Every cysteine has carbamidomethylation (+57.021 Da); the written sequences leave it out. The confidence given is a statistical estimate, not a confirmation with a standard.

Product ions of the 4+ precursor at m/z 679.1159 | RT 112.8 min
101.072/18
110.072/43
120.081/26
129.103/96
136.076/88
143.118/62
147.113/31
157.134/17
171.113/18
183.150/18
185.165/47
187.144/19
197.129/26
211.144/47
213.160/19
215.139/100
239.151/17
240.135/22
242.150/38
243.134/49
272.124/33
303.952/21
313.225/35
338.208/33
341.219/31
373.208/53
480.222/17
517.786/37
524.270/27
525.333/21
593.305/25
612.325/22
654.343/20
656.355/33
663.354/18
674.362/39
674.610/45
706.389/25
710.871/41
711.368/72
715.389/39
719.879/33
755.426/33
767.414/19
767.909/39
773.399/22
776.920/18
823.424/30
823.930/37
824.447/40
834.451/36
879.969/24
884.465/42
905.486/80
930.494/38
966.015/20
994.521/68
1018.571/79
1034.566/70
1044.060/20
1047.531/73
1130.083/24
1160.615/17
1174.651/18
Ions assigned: 147.113 is y1 | 373.208 is y3 | 674.362 is y6 | 715.389 is y12^2 | 823.424 is y14^2 | 879.969 is y15^2 | 930.494 is y16^2 | 966.015 is y17^2 | 994.521 is y18^2 | 663.354 is y18^3 | 1044.060 is y19^2 | 1130.083 is y21^2 | 824.447 is y23^3 | 243.134 is b2 | 129.103 is y1-H2O | 656.355 is y6-H2O | 755.426 is y7-H2O | 706.389 is y12-H2O^2 | 338.208 is b3-H2O | 215.139 is a2 | 674.610 is prec-H2O^4 | 272.124 is int. VGD | 110.072 is immonium H | 120.081 is immonium F | 823.930 is y14^2 13C
Best match: EILVGDVGATITDPFKHFVGMLPEK (confidence 0.99)
PTMs: none
Elemental formula: C125H197N29O36S
Mass error: +5.5 ppm
Protein match: Destrin (Dstn, Q9R0P5)
Residues: 54-78
Species: Mus musculus
Observed mass: 2712.434 Da
Residues whose order the peaks leave open: E1-I2, L3-V4, G5-D6, T12-D13, P14-V19, G20-L22, P23-E24

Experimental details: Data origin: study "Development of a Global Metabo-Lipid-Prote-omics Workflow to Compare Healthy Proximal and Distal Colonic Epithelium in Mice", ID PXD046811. Species of origin: Mus musculus. Recorded for this sample: genotype: wild type; health: healthy. The protease here was trypsin. MS instrument: Q Exactive HF-X | fragmentation: HCD.